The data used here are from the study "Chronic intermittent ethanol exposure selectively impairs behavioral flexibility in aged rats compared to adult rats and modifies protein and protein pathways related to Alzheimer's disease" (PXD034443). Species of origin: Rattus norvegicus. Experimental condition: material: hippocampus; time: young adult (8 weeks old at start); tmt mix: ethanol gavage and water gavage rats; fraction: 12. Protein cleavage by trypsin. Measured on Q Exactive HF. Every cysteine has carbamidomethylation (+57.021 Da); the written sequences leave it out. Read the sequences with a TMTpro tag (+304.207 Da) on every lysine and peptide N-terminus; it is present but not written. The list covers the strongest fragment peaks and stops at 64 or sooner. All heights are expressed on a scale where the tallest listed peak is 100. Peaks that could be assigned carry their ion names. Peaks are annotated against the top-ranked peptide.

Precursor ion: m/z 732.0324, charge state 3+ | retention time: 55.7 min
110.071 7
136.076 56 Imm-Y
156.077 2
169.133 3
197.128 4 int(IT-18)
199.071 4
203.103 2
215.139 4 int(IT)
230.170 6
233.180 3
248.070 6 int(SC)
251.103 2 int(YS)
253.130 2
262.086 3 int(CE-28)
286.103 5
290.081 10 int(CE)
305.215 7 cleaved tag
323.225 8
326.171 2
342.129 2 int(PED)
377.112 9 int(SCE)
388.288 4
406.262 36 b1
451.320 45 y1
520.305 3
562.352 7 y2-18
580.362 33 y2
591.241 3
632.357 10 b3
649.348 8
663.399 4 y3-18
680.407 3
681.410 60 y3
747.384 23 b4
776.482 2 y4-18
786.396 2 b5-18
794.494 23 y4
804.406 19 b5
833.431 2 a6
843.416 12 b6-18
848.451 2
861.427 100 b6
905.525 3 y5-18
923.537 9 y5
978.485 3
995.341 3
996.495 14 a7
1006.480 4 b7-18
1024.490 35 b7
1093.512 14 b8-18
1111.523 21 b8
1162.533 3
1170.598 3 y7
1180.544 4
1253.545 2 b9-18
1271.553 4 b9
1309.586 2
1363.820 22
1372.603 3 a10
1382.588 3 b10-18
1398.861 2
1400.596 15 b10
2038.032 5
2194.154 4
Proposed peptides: {"TPEDGGYSCEITEK": 0.99}
Modified residues: only the fixed ones | Elemental formula: C81[13C]14H150N18[15N]4O34S | Calculated mass: 2193.0757 Da | Precursor mass error: -0.1 ppm | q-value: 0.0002 | From protein: Microtubule-associated protein 1B (Map1b, P15205) | Residues: 1925-1938 | Protein's organism: Rattus norvegicus | Neutral mass: 2193.075 Da